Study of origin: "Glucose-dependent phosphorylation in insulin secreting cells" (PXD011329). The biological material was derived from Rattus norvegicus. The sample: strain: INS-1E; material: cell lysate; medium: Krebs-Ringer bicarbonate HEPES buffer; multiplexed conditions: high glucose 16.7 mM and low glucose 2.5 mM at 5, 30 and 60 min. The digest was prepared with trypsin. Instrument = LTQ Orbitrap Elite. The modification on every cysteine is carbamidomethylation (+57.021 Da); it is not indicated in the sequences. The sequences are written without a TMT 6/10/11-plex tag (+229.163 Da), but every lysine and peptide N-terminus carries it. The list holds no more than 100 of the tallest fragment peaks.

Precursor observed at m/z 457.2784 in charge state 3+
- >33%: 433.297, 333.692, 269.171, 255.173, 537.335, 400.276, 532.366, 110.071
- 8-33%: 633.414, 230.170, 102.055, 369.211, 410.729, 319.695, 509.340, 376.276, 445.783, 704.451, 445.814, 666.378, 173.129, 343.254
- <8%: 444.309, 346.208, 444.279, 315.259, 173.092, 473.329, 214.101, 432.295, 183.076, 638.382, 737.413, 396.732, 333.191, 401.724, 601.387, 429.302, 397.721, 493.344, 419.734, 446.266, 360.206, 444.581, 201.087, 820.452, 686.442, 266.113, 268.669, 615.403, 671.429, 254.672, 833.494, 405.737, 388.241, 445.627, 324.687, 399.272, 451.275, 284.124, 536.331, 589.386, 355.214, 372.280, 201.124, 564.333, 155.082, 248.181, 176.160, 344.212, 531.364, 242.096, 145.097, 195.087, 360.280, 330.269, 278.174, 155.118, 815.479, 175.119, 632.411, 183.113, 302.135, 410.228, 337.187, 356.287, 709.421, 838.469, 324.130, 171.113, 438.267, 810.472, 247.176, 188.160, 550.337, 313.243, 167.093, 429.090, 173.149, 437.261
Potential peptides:
  LGHEATVGK (99%)
Elemental formula: C55[13C]8H106N14[15N]2O17 | Precursor mass error: +0.2 ppm | Explained intensity: 76% | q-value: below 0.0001 | Neutral mass: 1368.813 Da | Residues whose order the peaks leave open: none
Peaks accounted for: 433.30 (y_2+), 333.69 (b_4++), 269.17 (b_3++), 537.34 (b_3+), 400.28 (b_2+), 532.37 (y_3+), 110.07 (immonium H), 633.41 (y_4+), 230.17 (intact tag), 102.06 (immonium E), 369.21 (b_5++), 410.73 (b_6-H2O++), 509.34 (a_3+), 376.28 (y_1+), 704.45 (y_5+), 666.38 (b_4+), 173.13 (internal TV-CO), 343.25 (b_1+), 315.26 (a_1+), 173.09 (internal AT), 183.08 (internal EA-H2O), 638.38 (a_4+), 737.41 (b_5+), 419.73 (b_6++), 360.21 (b_5-H2O++), 201.09 (internal EA), 820.45 (b_6-H2O+), 686.44 (y_5-H2O+), 615.40 (y_4-H2O+), 833.49 (y_6+), 324.69 (b_4-H2O++), 451.28 (precursor-H2O+++), 284.12 (internal EAT-H2O), 372.28 (a_2+), 201.12 (internal TV), 155.08 (internal AT-H2O), 344.21 (y_5-NH3++), 145.10 (internal AT-CO), 195.09 (internal GH), 815.48 (y_6-H2O+), 183.11 (internal TV-H2O), 302.14 (internal EAT), 709.42 (a_5+), 838.47 (b_6+), 324.13 (internal GHE), 810.47 (a_6+), 167.09 (internal GH-CO)